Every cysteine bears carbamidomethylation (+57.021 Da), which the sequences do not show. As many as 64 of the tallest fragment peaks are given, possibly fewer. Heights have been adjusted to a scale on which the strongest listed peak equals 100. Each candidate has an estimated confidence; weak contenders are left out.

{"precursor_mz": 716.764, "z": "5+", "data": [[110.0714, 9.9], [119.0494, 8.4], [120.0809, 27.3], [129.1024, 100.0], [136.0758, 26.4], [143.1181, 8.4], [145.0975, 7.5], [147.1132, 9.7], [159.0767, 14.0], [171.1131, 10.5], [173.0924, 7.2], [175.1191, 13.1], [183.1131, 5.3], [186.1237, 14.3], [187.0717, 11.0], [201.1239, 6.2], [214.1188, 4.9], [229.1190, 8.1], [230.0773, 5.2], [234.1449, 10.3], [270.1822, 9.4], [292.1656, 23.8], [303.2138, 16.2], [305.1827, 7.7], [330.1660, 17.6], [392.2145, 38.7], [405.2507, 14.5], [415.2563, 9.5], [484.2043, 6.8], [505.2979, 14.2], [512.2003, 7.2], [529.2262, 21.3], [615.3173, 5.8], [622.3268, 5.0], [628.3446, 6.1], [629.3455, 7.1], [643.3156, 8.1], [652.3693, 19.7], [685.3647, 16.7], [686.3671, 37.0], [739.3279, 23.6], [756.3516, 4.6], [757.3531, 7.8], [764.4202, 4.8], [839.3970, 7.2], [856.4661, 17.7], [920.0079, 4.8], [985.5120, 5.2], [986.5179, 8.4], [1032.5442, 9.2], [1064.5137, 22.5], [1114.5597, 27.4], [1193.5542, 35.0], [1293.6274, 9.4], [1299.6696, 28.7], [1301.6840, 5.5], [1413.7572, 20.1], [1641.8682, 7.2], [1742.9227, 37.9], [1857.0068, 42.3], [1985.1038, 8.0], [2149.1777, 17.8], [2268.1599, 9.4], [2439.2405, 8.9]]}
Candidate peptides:
1) GEFTGTYITAVTATSNEIKESPLHGTQNTIN[Deamidated]KR | speculative
2) GEFTGTYITAVTATSNEIKESPLHGTQ[Deamidated]NTINKR | speculative
3) GEFTGTYITAVTATSNEIKESPLHGTQN[Deamidated]TINKR | speculative
Fragment matches, taking the likeliest candidate:
- imm F, 120.0809
- imm Y, 136.0758
- y7^3+, 292.1656
- y7-H2O, 856.4661
- y2, 303.2138
- a2, 159.0767
- y1, 175.1191
- b2, 187.0717
- imm H, 110.0714
- y20, 2268.1599
- y9, 1032.5442

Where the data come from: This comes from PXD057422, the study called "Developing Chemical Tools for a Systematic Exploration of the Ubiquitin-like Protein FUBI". organism=Homo sapiens. The sample: strain: HEK293T; material: cell lysate pulldown; extract: neutravidin affinity pulldown. Enzyme used for proteolysis: trypsin. The spectra were recorded on Orbitrap Exploris 480. Peaks come from MaxQuant's processed lists, in which most multiply charged fragments are given as 1+.